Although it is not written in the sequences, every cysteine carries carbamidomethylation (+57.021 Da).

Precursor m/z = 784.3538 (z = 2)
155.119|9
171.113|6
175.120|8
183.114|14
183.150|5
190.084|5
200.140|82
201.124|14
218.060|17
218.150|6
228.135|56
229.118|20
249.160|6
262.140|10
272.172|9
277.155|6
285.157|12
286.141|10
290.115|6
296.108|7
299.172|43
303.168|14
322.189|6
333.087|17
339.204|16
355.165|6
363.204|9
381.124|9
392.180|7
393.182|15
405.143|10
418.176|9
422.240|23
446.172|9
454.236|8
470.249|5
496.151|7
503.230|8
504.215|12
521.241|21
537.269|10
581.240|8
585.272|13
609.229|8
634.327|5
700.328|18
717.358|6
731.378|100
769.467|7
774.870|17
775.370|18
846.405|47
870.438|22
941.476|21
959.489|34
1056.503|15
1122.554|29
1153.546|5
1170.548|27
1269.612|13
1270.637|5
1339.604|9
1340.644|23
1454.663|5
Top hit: LDGCYIDPIQMDK
Match confidence: 90%
Modifications: only the fixed ones | Formula: C67H106N16O23S2 | Error: -8.1 ppm | Matched intensity: 43% | Cleavages seen: 10 of 12 | Source protein: Alpha-galactosidase (692881, Q2F5Z9) | Location: 154-166 | Stretches of unproven order: L1-D2, D12-K13
Peak annotations:
155.119|9 none
171.113|6 none
175.120|8 none
183.114|14 none
183.150|5 none
190.084|5 none
200.140|82 none
201.124|14 a2
218.060|17 none
218.150|6 none
228.135|56 none
229.118|20 b2
249.160|6 none
262.140|10 y2
272.172|9 none
277.155|6 none
285.157|12 none
286.141|10 b3
290.115|6 none
296.108|7 none
299.172|43 none
303.168|14 none
322.189|6 none
333.087|17 DGC internal
339.204|16 PIQ internal
355.165|6 none
363.204|9 none
381.124|9 GCY internal
392.180|7 YID internal
393.182|15 y3
405.143|10 none
418.176|9 a4
422.240|23 none
446.172|9 b4
454.236|8 none
470.249|5 none
496.151|7 DGCY internal
503.230|8 y4-H2O
504.215|12 y4-NH3
521.241|21 y4
537.269|10 none
581.240|8 none
585.272|13 PIQMD internal
609.229|8 none
634.327|5 y5
700.328|18 none
717.358|6 none
731.378|100 y6
769.467|7 none
774.870|17 none
775.370|18 none
846.405|47 y7
870.438|22 none
941.476|21 y8-H2O
959.489|34 y8
1056.503|15 none
1122.554|29 y9
1153.546|5 none
1170.548|27 none
1269.612|13 none
1270.637|5 none
1339.604|9 y11
1340.644|23 none
1454.663|5 none

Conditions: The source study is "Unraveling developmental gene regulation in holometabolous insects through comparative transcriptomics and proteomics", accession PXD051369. Origin (species): Bombyx mori. Conditions of this sample: material: whole animal; time: pupa, day 3 post-pupation; stage: pupa. Cleaved with trypsin. The peptide ions were fragmented by HCD; the mass spectrometer was Orbitrap Exploris 480.